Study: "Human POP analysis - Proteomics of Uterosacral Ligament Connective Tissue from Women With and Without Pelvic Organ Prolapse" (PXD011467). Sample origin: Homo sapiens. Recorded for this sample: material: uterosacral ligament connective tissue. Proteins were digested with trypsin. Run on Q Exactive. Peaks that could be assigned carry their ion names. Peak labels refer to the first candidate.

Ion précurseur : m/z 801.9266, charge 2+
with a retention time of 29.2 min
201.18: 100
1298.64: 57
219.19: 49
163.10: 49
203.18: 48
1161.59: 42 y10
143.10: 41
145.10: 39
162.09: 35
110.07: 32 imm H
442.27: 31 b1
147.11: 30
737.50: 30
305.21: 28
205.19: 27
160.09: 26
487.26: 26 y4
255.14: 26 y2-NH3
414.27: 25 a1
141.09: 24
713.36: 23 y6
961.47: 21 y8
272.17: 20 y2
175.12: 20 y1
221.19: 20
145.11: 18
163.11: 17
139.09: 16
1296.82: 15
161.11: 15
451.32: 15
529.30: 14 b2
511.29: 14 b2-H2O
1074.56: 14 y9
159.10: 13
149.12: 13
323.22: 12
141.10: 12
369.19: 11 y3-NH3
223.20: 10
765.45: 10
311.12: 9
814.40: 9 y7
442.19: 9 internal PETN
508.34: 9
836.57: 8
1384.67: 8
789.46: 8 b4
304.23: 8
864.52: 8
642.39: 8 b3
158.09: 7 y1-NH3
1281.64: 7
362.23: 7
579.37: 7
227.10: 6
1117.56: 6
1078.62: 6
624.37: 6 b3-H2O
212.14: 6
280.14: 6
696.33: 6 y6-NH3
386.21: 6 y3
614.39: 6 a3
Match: [+304.2054]-HSIFTPETNPR
Confidence: 99%
Not ruled out: -
Chemical formula: C64[13C]7H111N20[15N]O21
Calculated monoisotopic mass: 1601.8469 Da
Mass error: -5.1 ppm
Share of listed intensity explained: 31%
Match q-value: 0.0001
Protein: Plasminogen (PLG, P00747)
Location: 513-523
Protein's organism: Homo sapiens
Measured neutral mass: 1601.839 Da
Residues whose order the peaks leave open: P6-E7